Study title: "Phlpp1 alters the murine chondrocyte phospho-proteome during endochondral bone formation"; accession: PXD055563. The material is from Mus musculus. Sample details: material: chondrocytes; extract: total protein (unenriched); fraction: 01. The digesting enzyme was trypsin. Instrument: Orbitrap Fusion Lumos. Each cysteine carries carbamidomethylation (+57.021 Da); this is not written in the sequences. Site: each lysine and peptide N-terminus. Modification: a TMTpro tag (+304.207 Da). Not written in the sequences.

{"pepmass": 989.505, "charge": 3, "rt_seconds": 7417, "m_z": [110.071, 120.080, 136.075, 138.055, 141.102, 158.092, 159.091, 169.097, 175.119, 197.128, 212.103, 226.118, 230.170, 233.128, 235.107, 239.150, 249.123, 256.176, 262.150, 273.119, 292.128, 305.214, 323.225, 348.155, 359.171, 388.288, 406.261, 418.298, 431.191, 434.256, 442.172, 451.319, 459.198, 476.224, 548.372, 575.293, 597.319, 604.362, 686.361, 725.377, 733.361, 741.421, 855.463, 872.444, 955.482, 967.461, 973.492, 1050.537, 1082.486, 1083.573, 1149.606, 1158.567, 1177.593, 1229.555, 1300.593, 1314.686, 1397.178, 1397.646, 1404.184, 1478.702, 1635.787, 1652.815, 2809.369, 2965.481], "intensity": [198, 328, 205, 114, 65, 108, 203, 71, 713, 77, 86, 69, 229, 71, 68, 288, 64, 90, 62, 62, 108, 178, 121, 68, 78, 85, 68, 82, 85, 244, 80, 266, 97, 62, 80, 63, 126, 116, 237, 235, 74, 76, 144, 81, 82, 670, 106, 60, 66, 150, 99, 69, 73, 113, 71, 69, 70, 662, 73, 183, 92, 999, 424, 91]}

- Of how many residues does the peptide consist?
  Length: 22 residues.

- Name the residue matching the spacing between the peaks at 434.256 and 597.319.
  Difference 163.063, in line with tyrosine (Y) (residue mass 163.063).

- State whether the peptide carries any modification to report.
  None to report.

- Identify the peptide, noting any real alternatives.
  {"EYQFTILDVRPAFDSFSAVWDR": "99%"}

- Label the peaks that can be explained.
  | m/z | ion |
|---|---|
| 1652.815 | y14 |
| 175.119 | y1 |
| 967.461 | y8 |
| 1397.646 | y12 |
| 120.080 | imm. F |
| 434.256 | b1 |
| 725.377 | b3 |
| 136.075 | imm. Y |
| 159.091 | imm. W |
| 305.214 | cleaved tag |
| 597.319 | b2 |
| 1229.555 | y10 |
| 292.128 | internal YQ |
| 158.092 | y1-17 |
| 973.492 | b5 |
| 459.198 | y3-17 |
| 1635.787 | y14-17 |
| 256.176 | internal VR |
| 431.191 | internal PAFD |
| 955.482 | b5-18 |
| 872.444 | b4 |
| 733.361 | y6 |
| 1300.593 | y11 |
| 169.097 | internal PA |
| 1314.686 | b8 |
| 235.107 | internal SF |
| 406.261 | a1 |
| 1082.486 | y9 |
| 141.102 | internal PA-28 |
| 249.123 | internal FT |
| 575.293 | y4 |
| 273.119 | y2-17 |
| 476.224 | y3 |

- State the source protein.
  Holocytochrome c-type synthase (Hccs, P53702), residues 241 to 262.

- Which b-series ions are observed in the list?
  b1, b2, b3, b4, b5 and b8.

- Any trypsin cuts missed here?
  Zero missed sites.